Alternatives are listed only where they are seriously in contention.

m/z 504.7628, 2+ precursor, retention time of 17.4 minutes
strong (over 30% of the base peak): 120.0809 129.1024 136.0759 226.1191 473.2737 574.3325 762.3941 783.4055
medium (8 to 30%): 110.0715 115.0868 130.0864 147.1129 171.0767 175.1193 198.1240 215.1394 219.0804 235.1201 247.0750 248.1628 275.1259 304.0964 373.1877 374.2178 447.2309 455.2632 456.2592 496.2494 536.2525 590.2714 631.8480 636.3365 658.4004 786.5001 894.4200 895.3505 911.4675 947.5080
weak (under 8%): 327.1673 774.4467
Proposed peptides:
1. PQFYPGATK (high)
Mods: none; Elemental formula: C48H69N11O13; Calculated monoisotopic mass: 1007.5076 Da; Bond coverage: 6 of 8; Source protein: Methyl-coenzyme M reductase subunit gamma (mcrG, Q6LWZ6); Location: 5-13; Cleavage: one end was not made by the enzyme
What each peak is:
  147.11 y1
  248.16 y2
  473.27 y5
  636.34 y6
  783.41 y7
  911.47 y8
  226.12 b2
  373.19 b3
  536.25 b4
  129.10 y1-H2O
  130.09 y1-NH3
  455.26 y5-H2O
  447.23 y8-H2O(2+)
  198.12 a2
  496.25 prec-NH3(2+)
  327.17 internal PGAT
  120.08 imm(F)
  136.08 imm(Y)

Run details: The study covers Nitratidesulfovibrio vulgaris str. Hildenborough and Methanococcus maripaludis S2. The sample: treatment: monoculture; material: whole cells; medium: CCMA medium, anaerobic, 37 °C; time: stationary phase. Enzyme: trypsin. Which instrument and fragmentation? Orbitrap Exploris 480 and HCD.